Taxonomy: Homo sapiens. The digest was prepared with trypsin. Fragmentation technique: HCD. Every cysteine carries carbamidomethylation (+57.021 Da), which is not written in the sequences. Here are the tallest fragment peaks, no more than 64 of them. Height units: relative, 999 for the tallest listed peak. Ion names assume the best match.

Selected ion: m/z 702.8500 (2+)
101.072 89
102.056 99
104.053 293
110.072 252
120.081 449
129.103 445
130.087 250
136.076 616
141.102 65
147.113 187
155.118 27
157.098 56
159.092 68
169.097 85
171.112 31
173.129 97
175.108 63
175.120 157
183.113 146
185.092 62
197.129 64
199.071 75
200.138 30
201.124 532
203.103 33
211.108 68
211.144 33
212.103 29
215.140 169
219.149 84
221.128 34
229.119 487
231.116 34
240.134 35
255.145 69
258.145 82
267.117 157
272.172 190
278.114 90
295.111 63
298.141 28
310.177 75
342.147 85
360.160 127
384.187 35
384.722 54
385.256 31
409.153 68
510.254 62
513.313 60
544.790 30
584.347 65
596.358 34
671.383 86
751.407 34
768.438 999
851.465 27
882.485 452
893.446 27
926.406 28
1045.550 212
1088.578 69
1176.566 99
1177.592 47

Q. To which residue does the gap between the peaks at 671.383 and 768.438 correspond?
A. The two peaks differ by 97.055; this matches proline (P), residue mass 97.053.

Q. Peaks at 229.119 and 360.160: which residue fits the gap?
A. The spacing comes out at 131.041. That corresponds to methionine (M), residue mass 131.040.

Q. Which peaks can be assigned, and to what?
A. 175.120 y1; 272.172 y2; 385.256 y3; 513.313 y4; 584.347 y5; 671.383 y6; 768.438 y7; 384.722 y7²⁺; 882.485 y8; 1045.550 y9; 1176.566 y10; 229.119 b2; 360.160 b3; 255.145 y2-NH3; 751.407 y7-NH3; 211.108 b2-H2O; 342.147 b3-H2O; 102.056 a1; 201.124 a2; 157.098 int PS-CO; 185.092 int PS; 211.144 int LP; 212.103 int NP; 231.116 int VM; 267.117 int MY-CO; 278.114 int YN; 295.111 int MY; 384.187 int PSAQ; 409.153 int MYN; 101.072 immonium Q; 104.053 immonium M; 136.076 immonium Y

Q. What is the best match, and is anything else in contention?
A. EVMYNPSAQLPR - near certain, 99%